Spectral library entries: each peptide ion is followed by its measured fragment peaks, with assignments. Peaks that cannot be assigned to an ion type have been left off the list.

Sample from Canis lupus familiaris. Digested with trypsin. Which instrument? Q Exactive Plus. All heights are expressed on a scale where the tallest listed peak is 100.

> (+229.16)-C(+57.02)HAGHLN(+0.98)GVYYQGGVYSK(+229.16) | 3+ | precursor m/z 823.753
101.072 6 Q immonium
110.072 100 H immonium
136.076 46 Y immonium
167.093 21 internal-GH-CO
195.087 10 internal-GH
230.170 87 cleaved tag
272.124 9 internal-N(+0.98)GV
362.205 6 a1+
376.276 46 y1+
390.202 21 b1+
396.692 87 b5++
407.191 6 internal-GVYS
453.234 39 b6++
463.307 48 y2+
499.264 7 a2+
510.748 41 b7++
527.260 25 b2+
530.253 7 b8-H2O++
539.258 65 b8++
588.794 40 b9++
598.299 25 b3+
626.372 61 y3+
655.318 44 b4+
661.319 5 b10-H2O++
670.323 31 b10++
725.440 10 y4+
764.380 16 a5+
782.462 21 y5+
792.372 31 b5+
839.484 64 y6+
905.452 12 b6+
950.523 17 y7-NH3+
967.539 19 y7+
1020.483 13 b7+
1130.609 18 y8+
1293.677 11 y9+
1449.748 9 y11+
Confidence: secure

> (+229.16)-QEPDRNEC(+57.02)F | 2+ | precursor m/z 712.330
102.055 12 E immonium
112.087 9 R-NH3 immonium
120.081 18 F immonium
133.043 27 C(cam) immonium
166.086 13 y1+
213.087 8 internal-PD
230.170 100 cleaved tag
244.093 6 internal-NE
308.106 9 y2-H2O+
326.117 21 y2+
330.234 33 a1+
358.229 49 b1+
428.228 20 b5++
459.276 24 a2+
476.738 9 b6-NH3++
485.253 7 b6++
487.271 85 b2+
549.774 26 b7++
629.787 9 b8++
699.353 48 b4+
703.321 7 precursor-H2O++
703.821 12 precursor-NH3++
708.278 10 y5-NH3+
725.303 58 y5+
838.424 15 b5-NH3+
937.381 53 y7+
952.467 12 b6-NH3+
1048.415 7 y8-H2O+
1066.426 13 y8+
1081.510 8 b7-NH3+
Confidence: secure

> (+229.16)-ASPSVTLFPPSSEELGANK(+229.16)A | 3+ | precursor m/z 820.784
120.081 31 F immonium
230.170 100 cleaved tag
273.212 11 a1+
301.210 13 b1+
388.239 11 b2+
447.311 10 y2+
561.357 10 y3+
572.330 11 b4+
627.260 8 internal-PPSSEE
632.391 8 y4+
671.387 9 b5+
689.419 17 y5+
714.885 13 y12++
754.422 7 b6-H2O+
772.440 16 b6+
867.505 8 b7-H2O+
885.528 15 b7+
1032.591 18 b8+
Confidence: secure